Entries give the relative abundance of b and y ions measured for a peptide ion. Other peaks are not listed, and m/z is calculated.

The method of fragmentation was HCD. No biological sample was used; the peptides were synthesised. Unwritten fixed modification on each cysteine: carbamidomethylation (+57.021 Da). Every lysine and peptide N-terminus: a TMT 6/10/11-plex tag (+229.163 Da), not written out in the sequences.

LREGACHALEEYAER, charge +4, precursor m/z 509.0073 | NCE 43
175.1190 59 y1
250.1813 5 b2++
304.1616 12 y2
314.7026 2 b3++
343.2543 6 b1
351.8535 17 b7+++
373.1806 2 y9+++
375.1987 30 y3
375.5326 3 b8+++
378.7319 21 b5++
458.7473 100 b6++
527.2767 81 b7++
538.2620 39 y4
562.7952 25 b8++
619.3373 4 b9++
667.3046 26 y5
683.8586 3 b10++
685.4194 3 b4
748.3799 2 b11++
756.4565 5 b5
796.3472 30 y6
909.4312 11 y7
916.4872 11 b6
980.4683 4 y8

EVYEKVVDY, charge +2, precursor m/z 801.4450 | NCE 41
182.0812 2 y1
297.1081 2 y2
359.2128 100 b1
458.2812 65 b2
554.3262 39 b5++
603.8604 15 b6++
621.3445 44 b3
653.3946 5 b7++
710.9080 14 b8++
750.3871 65 b4
852.5028 10 y5
981.5454 9 y6
1144.6088 4 y7

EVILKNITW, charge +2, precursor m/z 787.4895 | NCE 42
205.0972 5 y1
306.1448 6 y2
359.2128 93 b1
458.2812 100 b2
521.3572 30 b5++
571.3653 99 b3
578.3787 71 b6++
634.9208 11 b7++
684.4493 48 b4
685.4446 23 b8++
890.5297 14 y5
1003.6138 11 y6
1041.7073 1 b5
1116.6979 6 y7
1155.7501 4 b6
1215.7662 6 y8

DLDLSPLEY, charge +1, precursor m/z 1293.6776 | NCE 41
345.1971 37 b1
458.2812 10 b2
573.3082 100 b3
686.3922 9 b4
773.4243 4 b5

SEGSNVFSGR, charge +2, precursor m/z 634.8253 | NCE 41
175.1190 42 y1
232.1404 11 y2
317.2022 18 b1
319.1725 11 y3
446.2448 18 b2
466.2408 12 y4
503.2663 13 b3
565.3093 8 y5
590.2983 23 b4
679.3522 5 y6
704.3412 100 b5
766.3842 4 y7
803.4097 34 b6
823.4057 24 y8
950.4781 7 b7
952.4483 9 y9
1037.5101 2 b8

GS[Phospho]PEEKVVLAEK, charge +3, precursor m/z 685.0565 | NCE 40
287.1917 46 b1
376.2757 100 y1
454.1900 28 b2
505.3183 31 y2
576.3555 64 y3
583.7966 9 b6++
622.9208 23 y7++
633.3308 12 b7++
680.2854 4 b4
682.8650 11 b8++
687.4421 22 y8++
689.4395 60 y4
739.4070 4 b9++
788.5079 42 y5
800.4897 53 y10++
839.4469 3 b11++
887.5764 15 y6

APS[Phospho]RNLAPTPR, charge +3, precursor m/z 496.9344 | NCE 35
175.1190 17 y1
235.6397 6 y4++
271.1583 2 y5++
272.1717 8 y2
301.2073 9 b1
373.2194 1 y3
462.7723 6 y8++
470.2722 100 y4
541.3093 18 y5
654.3933 9 y6
768.4363 10 y7

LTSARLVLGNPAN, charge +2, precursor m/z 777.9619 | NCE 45
133.0608 35 y1
204.0979 50 y2
301.1506 81 y3
343.2543 100 b1
436.2818 10 b6++
444.3019 50 b2
485.8160 21 b7++
531.3340 56 b3
542.3580 10 b8++
570.8687 31 b9++
602.3711 52 b4
627.8902 67 b10++
676.4166 19 b11++
758.4722 17 b5
871.5563 6 b6
970.6247 4 b7
1140.7302 8 b9
1212.6696 4 y12
1254.7732 23 b10

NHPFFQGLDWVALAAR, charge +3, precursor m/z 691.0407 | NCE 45
175.1190 19 y1
241.1397 8 b2++
246.1561 3 y2
289.6660 5 b3++
317.1932 5 y3
344.2131 53 b1
363.2003 10 b4++
430.2773 5 y4
436.7345 2 b5++
481.2720 100 b2
500.7637 2 b6++
501.3144 14 y5
529.2745 2 b7++
578.3248 3 b3
600.3828 11 y6
643.3300 1 b9++
725.3932 6 b4
786.4621 17 y7
872.4617 2 b5
901.4890 7 y8
1014.5731 2 y9
1071.5946 5 y10
1199.6531 1 y11
1346.7216 1 y12

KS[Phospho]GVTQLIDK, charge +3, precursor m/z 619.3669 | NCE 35
294.2177 18 b1++
376.2757 100 y1
377.7169 25 b2++
406.2276 9 b3++
455.7618 42 b4++
491.3027 66 y2
570.3149 20 b6++
604.3867 69 y3
626.8570 26 b7++
683.3990 14 b8++
717.4708 38 y4
740.9125 11 b9++
845.5294 16 y5
910.5164 12 b4
946.5771 25 y6
1045.6455 3 y7
1102.6670 12 y8

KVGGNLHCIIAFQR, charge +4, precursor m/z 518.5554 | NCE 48
175.1190 15 y1
294.2177 4 b1++
303.1775 3 y2
343.7519 3 b2++
372.2626 5 b3++
388.9133 1 b7+++
400.7733 16 b4++
450.2459 4 y3
457.7948 100 b5++
514.3369 22 b6++
521.2831 13 y4
582.8663 2 b7++
587.4281 3 b1
634.3671 12 y5
747.4512 6 y6
800.5394 2 b4
907.4818 5 y7
914.5824 7 b5
1027.6664 1 b6

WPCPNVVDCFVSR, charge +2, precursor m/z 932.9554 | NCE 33
175.1190 9 y1
262.1510 3 y2
361.2194 2 y3
416.2495 100 b1
508.2878 2 y4
596.7926 4 y10++
668.3185 49 y5
673.3329 11 b3
676.8079 3 y11++
725.3343 8 y12++
783.3454 6 y6
882.4138 7 y7
884.4286 4 b5
981.4822 2 y8
983.4970 4 b6
1082.5654 4 b7
1095.5251 3 y9
1192.5779 22 y10
1197.5924 10 b8
1352.6085 4 y11
1449.6614 65 y12

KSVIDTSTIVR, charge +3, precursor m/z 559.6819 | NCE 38
175.1190 88 y1
274.1874 8 y2
294.2177 18 b1++
337.7337 43 b2++
387.2714 60 y3
443.8099 19 b4++
488.3191 6 y4
501.3234 100 b5++
551.8472 24 b6++
575.3511 12 y5
587.4281 3 b1
595.3633 41 b7++
645.8871 47 b8++
674.4601 2 b2
676.3988 63 y6
702.4291 9 b9++
751.9633 11 b10++
773.5286 2 b3
791.4258 23 y7
904.5098 19 y8
1001.6395 2 b5
1003.5782 4 y9
1090.6102 12 y10
1290.7670 2 b8

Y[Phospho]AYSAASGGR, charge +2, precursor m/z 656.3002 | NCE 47
175.1190 100 y1
232.1404 13 y2
289.1619 18 y3
376.1939 22 y4
447.2310 15 y5
473.1999 46 b1
518.2681 18 y6
544.2370 40 b2
605.3002 22 y7
707.3003 33 b3
768.3635 13 y8
794.3323 35 b4
839.4006 13 y9
865.3694 23 b5
936.4066 4 b6